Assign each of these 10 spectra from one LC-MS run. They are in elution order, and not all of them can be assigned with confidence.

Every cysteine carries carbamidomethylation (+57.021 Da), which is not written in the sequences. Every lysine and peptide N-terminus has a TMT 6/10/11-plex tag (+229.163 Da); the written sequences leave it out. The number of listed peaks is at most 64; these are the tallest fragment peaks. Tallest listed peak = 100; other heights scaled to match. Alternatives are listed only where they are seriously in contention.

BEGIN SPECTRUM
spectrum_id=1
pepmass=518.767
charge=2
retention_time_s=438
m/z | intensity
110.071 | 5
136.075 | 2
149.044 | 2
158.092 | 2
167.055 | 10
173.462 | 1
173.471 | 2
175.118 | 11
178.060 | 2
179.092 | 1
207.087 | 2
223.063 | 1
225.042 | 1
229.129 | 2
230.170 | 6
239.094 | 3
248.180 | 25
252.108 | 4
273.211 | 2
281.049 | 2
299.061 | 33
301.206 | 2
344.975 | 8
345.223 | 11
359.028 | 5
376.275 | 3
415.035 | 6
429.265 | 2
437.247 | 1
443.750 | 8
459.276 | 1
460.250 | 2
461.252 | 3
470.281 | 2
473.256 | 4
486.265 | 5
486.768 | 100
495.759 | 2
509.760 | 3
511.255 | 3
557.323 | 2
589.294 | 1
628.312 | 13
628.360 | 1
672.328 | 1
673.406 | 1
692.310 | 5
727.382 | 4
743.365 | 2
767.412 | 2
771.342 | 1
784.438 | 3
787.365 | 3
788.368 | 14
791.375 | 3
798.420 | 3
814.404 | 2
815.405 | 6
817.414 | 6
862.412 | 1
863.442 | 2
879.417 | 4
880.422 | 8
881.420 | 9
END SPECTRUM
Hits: {"AM(+15.99)ELGDR": "60%", "another sequence or form": "40%"}
Annotation:
486.77 → p-CH4SO^2
175.12 → y1
230.17 → cleaved tag
798.42 → b6-CH4SO
509.76 → p-H2O^2
158.09 → y1-NH3
301.21 → b1
273.21 → a1
460.25 → y4
672.33 → y6-CH4SO
862.41 → b6
589.29 → y5

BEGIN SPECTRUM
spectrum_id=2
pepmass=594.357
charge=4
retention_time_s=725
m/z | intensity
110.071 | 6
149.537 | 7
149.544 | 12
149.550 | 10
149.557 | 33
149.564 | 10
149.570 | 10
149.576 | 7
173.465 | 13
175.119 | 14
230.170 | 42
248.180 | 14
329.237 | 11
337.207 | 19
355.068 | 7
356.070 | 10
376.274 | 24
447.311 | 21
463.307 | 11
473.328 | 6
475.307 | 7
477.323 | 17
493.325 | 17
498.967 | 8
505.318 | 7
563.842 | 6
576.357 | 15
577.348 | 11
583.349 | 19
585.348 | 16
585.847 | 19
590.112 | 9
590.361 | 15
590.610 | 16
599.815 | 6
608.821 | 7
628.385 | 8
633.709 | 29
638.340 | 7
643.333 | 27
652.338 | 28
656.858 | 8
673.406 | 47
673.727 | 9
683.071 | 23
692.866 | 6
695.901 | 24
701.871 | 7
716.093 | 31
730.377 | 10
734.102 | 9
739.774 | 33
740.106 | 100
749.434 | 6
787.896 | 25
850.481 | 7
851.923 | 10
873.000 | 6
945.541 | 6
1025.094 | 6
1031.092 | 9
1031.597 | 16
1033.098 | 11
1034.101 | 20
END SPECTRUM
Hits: none found

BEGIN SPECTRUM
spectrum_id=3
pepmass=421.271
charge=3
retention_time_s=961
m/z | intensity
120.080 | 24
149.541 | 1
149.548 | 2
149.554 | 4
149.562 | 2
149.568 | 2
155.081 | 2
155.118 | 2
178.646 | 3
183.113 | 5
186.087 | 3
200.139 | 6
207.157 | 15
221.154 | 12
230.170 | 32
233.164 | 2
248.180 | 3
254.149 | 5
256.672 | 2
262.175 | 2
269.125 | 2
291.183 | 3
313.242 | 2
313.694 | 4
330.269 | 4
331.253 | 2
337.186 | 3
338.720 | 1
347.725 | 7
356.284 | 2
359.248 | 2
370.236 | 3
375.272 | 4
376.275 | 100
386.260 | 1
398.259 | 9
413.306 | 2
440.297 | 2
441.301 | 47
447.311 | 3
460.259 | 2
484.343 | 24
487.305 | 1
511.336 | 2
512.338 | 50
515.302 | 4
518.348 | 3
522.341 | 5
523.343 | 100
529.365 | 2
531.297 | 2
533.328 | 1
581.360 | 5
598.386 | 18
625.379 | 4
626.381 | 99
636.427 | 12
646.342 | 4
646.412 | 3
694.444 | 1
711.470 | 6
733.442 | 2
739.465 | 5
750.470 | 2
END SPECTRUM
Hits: unassigned

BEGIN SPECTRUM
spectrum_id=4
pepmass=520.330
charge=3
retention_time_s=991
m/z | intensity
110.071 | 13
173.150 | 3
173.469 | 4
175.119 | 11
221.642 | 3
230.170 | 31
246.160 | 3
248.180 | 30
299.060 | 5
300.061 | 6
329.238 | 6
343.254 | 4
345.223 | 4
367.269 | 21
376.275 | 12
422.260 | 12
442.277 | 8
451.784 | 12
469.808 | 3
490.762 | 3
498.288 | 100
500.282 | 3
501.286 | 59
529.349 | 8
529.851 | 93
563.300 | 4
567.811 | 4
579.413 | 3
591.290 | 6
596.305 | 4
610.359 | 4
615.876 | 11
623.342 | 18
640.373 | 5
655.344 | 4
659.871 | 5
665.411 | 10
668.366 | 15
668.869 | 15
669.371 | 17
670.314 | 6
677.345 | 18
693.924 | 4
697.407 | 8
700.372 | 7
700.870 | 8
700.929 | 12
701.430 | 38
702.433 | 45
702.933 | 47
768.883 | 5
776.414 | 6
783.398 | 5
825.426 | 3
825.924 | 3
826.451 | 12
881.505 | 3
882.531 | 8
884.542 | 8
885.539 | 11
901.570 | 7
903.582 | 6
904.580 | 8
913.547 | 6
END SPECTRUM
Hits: {"VGDPLDKK": "40%", "another sequence or form": "60%"}
Annotation:
529.85 → y5^2
501.29 → b3
230.17 → cleaved tag
367.27 → y2^2
826.45 → b6
376.28 → y1
615.88 → y7^2
329.24 → b1

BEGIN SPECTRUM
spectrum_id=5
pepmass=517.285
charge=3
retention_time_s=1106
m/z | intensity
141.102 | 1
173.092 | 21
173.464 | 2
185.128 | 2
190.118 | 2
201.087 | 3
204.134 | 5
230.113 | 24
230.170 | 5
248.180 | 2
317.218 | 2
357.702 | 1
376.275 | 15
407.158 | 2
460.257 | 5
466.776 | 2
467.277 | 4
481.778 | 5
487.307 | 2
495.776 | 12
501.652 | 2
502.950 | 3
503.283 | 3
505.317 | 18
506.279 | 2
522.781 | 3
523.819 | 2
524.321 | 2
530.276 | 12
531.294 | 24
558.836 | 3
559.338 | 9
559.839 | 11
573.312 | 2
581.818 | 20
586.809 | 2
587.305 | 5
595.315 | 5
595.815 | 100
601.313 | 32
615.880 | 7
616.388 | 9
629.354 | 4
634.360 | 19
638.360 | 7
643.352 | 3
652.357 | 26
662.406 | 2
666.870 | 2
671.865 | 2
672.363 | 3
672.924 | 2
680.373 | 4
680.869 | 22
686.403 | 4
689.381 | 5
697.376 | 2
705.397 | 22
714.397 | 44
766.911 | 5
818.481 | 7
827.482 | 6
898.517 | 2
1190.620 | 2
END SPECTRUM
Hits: none found

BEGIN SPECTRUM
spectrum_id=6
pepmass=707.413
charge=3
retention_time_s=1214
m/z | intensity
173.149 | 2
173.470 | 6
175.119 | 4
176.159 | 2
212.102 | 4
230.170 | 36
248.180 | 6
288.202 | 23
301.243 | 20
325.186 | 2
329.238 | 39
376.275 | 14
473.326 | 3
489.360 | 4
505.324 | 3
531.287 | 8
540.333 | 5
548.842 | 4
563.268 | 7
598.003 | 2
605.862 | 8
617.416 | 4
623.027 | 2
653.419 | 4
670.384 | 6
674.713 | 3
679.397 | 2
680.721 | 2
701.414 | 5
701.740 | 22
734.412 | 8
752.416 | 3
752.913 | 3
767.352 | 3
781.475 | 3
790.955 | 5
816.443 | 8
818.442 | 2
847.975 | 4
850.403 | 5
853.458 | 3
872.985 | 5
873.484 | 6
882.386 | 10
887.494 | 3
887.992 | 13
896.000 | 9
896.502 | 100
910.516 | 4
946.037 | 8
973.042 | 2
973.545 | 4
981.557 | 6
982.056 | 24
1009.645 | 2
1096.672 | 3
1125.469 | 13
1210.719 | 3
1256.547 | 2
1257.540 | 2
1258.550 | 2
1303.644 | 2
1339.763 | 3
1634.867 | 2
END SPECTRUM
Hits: unidentified

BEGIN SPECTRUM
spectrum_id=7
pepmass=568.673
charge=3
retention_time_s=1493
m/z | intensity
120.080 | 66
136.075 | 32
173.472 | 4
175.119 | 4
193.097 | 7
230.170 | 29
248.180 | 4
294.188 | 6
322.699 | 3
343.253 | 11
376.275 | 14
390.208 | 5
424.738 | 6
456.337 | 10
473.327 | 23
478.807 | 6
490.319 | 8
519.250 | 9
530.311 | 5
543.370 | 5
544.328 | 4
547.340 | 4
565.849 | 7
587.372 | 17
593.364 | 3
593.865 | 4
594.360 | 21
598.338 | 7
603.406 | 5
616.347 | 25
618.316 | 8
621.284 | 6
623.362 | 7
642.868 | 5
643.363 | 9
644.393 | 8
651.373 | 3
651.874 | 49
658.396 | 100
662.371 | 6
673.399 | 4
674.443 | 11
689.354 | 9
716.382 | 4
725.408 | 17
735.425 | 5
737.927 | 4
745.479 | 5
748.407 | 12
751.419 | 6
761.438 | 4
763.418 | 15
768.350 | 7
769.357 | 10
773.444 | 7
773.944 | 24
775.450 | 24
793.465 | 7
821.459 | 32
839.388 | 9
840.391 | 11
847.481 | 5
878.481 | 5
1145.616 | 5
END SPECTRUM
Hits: {"EFIEVLRDPK": "60%", "another sequence or form": "40%"}
Annotation:
120.08 → Imm-F
230.17 → cleaved tag
616.35 → b8^2
473.33 → y2
376.28 → y1
748.41 → b4
478.81 → y6^2
847.48 → b5
673.40 → y9^2

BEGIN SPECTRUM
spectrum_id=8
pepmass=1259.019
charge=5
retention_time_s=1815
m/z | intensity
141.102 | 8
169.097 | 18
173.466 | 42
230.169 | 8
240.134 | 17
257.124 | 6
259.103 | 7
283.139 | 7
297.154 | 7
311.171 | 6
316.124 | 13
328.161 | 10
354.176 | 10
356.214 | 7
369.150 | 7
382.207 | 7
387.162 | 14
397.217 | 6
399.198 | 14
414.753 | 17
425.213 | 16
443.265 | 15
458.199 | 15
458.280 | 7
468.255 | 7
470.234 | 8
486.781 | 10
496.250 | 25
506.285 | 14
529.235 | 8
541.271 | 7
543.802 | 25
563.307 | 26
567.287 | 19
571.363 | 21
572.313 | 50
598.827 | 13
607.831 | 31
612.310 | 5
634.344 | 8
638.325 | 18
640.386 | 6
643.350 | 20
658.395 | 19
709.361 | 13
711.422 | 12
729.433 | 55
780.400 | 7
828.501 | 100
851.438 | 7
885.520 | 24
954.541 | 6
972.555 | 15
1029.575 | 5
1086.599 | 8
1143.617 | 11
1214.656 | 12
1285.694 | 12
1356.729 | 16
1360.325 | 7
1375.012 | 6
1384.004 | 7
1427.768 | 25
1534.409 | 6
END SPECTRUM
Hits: unassigned

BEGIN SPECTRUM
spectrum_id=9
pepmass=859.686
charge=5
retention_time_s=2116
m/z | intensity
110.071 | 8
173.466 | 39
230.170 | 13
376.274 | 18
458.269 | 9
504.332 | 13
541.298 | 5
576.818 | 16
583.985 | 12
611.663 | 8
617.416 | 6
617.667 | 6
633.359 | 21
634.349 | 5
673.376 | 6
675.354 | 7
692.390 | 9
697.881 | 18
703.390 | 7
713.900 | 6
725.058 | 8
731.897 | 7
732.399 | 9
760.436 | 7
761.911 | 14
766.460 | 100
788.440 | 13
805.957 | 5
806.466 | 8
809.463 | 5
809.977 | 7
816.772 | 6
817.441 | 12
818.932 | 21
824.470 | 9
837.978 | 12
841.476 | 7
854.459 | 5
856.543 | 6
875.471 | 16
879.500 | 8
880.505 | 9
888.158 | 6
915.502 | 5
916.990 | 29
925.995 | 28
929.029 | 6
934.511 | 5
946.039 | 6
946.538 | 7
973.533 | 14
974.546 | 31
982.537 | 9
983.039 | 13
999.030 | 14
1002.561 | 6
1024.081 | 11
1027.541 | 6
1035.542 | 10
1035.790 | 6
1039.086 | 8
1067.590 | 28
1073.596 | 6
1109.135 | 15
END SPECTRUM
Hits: not identified

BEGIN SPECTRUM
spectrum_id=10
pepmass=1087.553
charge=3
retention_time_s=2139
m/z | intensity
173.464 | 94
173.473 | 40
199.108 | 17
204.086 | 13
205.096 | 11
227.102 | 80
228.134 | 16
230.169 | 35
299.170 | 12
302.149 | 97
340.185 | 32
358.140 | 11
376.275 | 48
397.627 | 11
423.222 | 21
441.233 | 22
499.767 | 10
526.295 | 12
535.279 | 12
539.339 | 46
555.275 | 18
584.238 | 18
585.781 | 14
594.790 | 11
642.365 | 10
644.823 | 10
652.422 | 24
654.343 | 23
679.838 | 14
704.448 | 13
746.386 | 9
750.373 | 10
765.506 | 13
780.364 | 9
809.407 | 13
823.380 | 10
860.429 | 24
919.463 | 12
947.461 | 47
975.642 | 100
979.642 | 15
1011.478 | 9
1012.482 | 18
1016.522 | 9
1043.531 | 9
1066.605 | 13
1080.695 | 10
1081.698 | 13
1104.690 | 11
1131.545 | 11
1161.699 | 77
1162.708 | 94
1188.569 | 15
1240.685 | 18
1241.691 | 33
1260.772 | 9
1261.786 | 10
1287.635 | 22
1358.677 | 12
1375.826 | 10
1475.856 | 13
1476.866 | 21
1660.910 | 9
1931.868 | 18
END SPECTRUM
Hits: none found

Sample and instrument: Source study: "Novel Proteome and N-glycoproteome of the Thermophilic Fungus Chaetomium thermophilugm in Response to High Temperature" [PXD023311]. Origin (species): Thermochaetoides thermophila. The study asks how the thermophilic fungus Chaetomium thermophilum adapts to high temperature. Mycelia grown for 3 days at the minimum, optimum and maximum growth temperatures (30, 50 and 55 °C) were compared by TMT-labelled quantitative proteomics and HILIC-enriched N-glycoproteomics. Experimental condition: strain: CGMCC 3.17990; material: mycelium; medium: CCM medium; time: 3 days growth; temperature: 30, 50 and 55 °C mixed in one TMT set; fraction: 4. The digesting enzyme was trypsin. The measurements used Q Exactive Plus as the mass spectrometer and HCD for fragmentation.